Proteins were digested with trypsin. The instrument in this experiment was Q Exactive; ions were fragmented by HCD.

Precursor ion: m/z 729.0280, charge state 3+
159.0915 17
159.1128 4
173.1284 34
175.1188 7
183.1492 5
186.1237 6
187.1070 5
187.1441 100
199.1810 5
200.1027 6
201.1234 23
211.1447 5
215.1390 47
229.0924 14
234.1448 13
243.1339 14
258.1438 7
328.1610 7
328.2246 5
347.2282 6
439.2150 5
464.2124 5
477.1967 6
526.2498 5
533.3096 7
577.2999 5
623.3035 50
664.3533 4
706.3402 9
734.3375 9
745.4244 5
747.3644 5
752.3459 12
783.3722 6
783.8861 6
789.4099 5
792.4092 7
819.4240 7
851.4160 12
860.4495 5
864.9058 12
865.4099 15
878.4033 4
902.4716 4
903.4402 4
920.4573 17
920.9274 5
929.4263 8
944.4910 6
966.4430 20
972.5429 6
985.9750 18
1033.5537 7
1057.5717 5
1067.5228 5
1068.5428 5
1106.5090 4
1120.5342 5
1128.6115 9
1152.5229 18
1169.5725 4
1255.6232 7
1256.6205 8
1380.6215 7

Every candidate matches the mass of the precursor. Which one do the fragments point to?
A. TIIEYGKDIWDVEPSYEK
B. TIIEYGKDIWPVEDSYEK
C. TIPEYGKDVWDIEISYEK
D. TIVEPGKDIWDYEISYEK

The answer is A. Matched b and y ions per candidate: 16 for A, 13 for B, 5 for C and 4 for D.

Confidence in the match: high, 99%
Peak identities:
a2 187.1441
y5 623.3035
b2 215.1390
y8 966.4430
y16++ 985.9750
y9 1152.5229
imm(W) 159.0915
b8 920.4573
b15-NH3++ 865.4099
IE internal 243.1339
y7 851.4160
y6 752.3459
y14++ 864.9058
y6-H2O 734.3375
y15++ 929.4263
y11 1380.6215
y2-H2O 258.1438
b9 1033.5537
EPSY internal 477.1967
GK internal 186.1237
y13++ 783.3722
y3 439.2150
b3 328.2246
y15-NH3++ 920.9274
YGKD internal 464.2124
y4 526.2498
b8-H2O 902.4716
b8-NH3 903.4402